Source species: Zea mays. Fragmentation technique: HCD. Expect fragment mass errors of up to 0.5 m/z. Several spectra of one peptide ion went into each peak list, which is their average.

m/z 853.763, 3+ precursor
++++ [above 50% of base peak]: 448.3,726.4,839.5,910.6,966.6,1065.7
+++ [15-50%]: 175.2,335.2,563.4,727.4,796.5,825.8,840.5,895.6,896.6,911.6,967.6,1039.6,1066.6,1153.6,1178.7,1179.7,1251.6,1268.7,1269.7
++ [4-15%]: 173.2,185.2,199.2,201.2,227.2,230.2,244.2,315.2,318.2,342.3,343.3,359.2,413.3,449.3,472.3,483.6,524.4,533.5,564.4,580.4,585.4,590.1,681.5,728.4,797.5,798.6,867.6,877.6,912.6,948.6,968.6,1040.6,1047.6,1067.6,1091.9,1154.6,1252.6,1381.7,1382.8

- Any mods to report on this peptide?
  Yes. The peptide carries the following: carbamidomethylation on C21.

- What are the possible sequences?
  SLLEHTDVAVLLDNEAIYDIC[Carbamidomethyl]R (99%)

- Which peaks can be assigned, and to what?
  a2 173.2 | y1 175.2 | b2 201.2 | y2-NH3 318.2 | y2 335.2 | y3 448.3 | y3 isotope 449.3 | b9 2+ 483.6 | b10-H2O 2+ 524.4 | b10 2+ 533.5 | y4 563.4 | y4 isotope 564.4 | b5 580.4 | b11 2+ 590.1 | b6 681.5 | y5 726.4 | y5 isotope 727.4 | b7 796.5 | b15 2+ 825.8 | y6 839.5 | y6 isotope 840.5 | a8 867.6 | b8-H2O 877.6 | b8 895.6 | b8 isotope 896.6 | y7 910.6 | y7 isotope 911.6 | b9-H2O 948.6 | b9 966.6 | b9 isotope 967.6 | y8 1039.6 | y8 isotope 1040.6 | b10-H2O or b19-H2O 2+ 1047.6 | b10 1065.7 | b10 isotope 1066.6 | y9 1153.6 | y9 isotope 1154.6 | b11 1178.7 | b11 isotope 1179.7 | y10-NH3 1251.6 | y10-NH3 isotope 1252.6 | y10 1268.7 | y10 isotope 1269.7 | y11 1381.7 | y11 isotope 1382.8

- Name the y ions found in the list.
  y1, y2, y3, y4, y5, y6, y7, y8, y9, y10 and y11.